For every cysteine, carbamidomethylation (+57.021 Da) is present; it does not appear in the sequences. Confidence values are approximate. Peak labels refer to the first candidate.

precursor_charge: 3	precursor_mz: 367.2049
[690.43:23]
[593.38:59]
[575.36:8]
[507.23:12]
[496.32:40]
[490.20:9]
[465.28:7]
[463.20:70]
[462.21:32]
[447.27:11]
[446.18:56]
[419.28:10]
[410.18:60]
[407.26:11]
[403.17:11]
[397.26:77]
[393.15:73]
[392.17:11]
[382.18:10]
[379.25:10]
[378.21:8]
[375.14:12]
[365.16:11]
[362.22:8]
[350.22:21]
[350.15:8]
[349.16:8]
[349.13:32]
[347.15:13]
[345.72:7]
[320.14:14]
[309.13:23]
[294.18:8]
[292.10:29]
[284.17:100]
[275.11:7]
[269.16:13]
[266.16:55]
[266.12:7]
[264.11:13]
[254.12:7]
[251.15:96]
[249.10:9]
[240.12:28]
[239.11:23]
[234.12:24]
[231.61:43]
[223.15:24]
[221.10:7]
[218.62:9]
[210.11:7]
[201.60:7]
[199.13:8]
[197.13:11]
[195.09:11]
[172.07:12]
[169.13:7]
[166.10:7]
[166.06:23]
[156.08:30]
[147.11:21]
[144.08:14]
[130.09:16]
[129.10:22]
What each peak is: y(1) +K (147.11) | y(2) +H (284.17) | y(3) +L (397.26) | y(3)++ (199.13) | y(4) +V (496.32) | y(5) +P (593.38) | y(6) +P (690.43) | y(6)++ (345.72) | b(1) +(carb)-Q (172.07) | b(2) +H (309.13) | b(3) +T (410.18) | b(4) +P (507.23) | b(4)++ (254.12) | y(1)-H2O (129.10) | y(1)-NH3 (130.09) | y(2)-H2O (266.16) | y(3)-H2O (379.25) | b(2)-NH3 (292.10) | b(3)-H2O (392.17) | b(3)-NH3 (393.15) | b(4)-NH3 (490.20) | a(1) (144.08) | a(3) (382.18) | internal-PV-CO (169.13) | internal-PV (197.13) | internal-HT-H2O (221.10) | internal-LH-CO (223.15) | internal-HT (239.11) | internal-LH (251.15) | internal-PPV (294.18) | internal-VLH (350.22) | internal-PPVL (407.26) | internal-PVLH (447.27)
Best hit: (carb)-QHTPPVLHK
How sure: strong, 85%
Theoretical neutral mass: 1098.5934 Da; Mass error: -0.5 ppm; Protein match: Ataxin-2-like protein (LOC113495904, A0A7E5VQT9); Protein positions: 494-502; Taxon: Trichoplusia ni; Neutral mass: 1098.593 Da; Residues the ladder does not order: none

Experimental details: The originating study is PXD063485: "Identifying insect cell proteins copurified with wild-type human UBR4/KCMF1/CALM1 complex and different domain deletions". This sample is of Trichoplusia ni origin. For digestion, trypsin was used. Spectra from Orbitrap Exploris 480, fragmentation method HCD.